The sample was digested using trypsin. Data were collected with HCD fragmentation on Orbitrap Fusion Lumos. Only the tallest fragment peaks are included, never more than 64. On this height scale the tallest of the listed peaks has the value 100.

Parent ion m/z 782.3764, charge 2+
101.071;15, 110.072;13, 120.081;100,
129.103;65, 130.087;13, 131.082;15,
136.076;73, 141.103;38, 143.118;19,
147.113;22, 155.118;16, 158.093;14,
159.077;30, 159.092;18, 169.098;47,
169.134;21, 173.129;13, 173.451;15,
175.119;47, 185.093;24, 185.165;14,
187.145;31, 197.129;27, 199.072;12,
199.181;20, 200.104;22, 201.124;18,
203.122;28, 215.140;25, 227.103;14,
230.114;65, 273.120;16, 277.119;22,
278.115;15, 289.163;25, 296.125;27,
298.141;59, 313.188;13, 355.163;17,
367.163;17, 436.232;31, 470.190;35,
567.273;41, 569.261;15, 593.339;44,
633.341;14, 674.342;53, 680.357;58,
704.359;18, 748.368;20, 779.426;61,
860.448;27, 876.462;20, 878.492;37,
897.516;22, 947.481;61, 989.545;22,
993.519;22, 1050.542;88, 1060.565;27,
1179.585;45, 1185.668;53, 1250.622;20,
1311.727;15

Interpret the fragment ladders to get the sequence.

The precursor sits at m/z 782.3764 with charge 2+, so the neutral mass is 1562.738 Da.

For the y series, read from the C-terminus and start from water plus a proton (19.018):
y1 175.119: +156.101 = R
y? 289.163: +114.044 = perhaps N, or G + G
y? 436.232: +147.069 = F
y? 567.273: +131.041 = M
y? 680.357: +113.084 = L/I
y? 779.426: +99.069 = V
y? 878.492: +99.066 = V
y? 993.519: +115.027 = D
y? 1050.542: +57.023 = G
y? 1179.585: +129.043 = E
y? 1250.622: +71.037 = A
Last y ion to whole peptide (MH+): 313.12 = a gap, not read here

Result: [313.12 Da]AEGDVVLMF[114.044 Da]R, incomplete where a mass is shown. Each L may be isoleucine.

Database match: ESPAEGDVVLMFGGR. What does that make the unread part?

Gap 313.12 -> ESP (313.127)
Gap 114.044 -> GG (114.043)
Calculated mass 1562.740 Da; observed 1562.738 Da.

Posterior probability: 99%
Peak annotations: y1 175.119, y3 289.163, y4 436.232, y5 567.273, y6 680.357, y7 779.426, y8 878.492, y9 993.519, y10 1050.542, y11 1179.585, y12 1250.622, y13^2+ 674.342, y1-NH3 158.093, b2-H2O 199.072, b3-H2O 296.125, b4-H2O 367.163, PAE internal 298.141, PAEG internal 355.163, PAEGD internal 470.190, PAEGDV internal 569.261, imm(F) 120.081
Another precursor seems to contribute: SAAFPVIKDLMVDR/2 at m/z 781.42, with b2 159.077, b3 230.114, y5 633.341, y6 748.368, y7 876.462, y8 989.545, y10 1185.668